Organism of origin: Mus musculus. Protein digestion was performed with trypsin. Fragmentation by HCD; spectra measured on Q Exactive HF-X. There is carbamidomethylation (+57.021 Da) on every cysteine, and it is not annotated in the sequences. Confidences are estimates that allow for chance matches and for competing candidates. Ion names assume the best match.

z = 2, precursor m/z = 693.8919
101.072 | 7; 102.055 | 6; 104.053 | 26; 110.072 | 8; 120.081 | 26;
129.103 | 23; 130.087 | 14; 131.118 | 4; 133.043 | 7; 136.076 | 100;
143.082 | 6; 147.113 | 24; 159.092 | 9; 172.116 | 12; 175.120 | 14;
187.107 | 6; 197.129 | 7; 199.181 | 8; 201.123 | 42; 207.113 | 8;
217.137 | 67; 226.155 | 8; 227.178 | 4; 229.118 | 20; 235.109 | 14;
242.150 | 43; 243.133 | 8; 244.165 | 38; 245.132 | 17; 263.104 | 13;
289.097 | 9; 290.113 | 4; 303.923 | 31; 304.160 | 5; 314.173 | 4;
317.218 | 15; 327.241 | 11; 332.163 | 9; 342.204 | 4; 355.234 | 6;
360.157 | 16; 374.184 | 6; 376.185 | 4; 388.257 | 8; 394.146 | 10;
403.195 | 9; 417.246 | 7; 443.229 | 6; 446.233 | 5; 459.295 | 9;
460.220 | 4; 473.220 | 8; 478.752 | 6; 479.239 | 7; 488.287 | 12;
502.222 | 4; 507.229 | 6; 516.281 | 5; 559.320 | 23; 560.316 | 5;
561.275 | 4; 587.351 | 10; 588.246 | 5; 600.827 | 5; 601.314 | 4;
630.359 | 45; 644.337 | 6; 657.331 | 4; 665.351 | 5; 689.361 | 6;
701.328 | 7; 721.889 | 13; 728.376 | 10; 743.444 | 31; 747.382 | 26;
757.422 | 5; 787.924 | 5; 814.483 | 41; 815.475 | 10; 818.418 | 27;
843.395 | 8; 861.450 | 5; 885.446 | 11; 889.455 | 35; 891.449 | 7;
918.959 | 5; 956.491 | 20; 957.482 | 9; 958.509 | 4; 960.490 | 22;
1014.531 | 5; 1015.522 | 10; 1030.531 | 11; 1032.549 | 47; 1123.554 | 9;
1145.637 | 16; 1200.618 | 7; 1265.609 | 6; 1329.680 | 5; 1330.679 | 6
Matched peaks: a2 at 101.072; Imm-E at 102.055; Imm-W at 159.092; y1 at 175.120; b3 at 242.150; y2 at 304.160; internal ALE at 314.173; a4 at 327.241; b4 at 355.234; internal LW(diox)A at 403.195; y3 at 417.246; y4 at 488.287; internal LLW(diox)A at 516.281; y5 at 559.320; y6 at 630.359; b6 at 644.337; y7 at 743.444; b7 at 757.422; y8 at 814.483; y9-H2O at 1014.531; y9-NH3 at 1015.522; y9 at 1032.549; y10 at 1145.637
Top candidate: AGLLW(diox)ALAAALER
Conf.: probable
Formula: C63H103N17O18
Calculated mass: 1385.7667 Da
Error: +1.8 ppm
Cleavages seen: 10 of 12
Species: Mus musculus
Neutral mass: 1385.769 Da
Order not fixed by the main ion series: A1-L3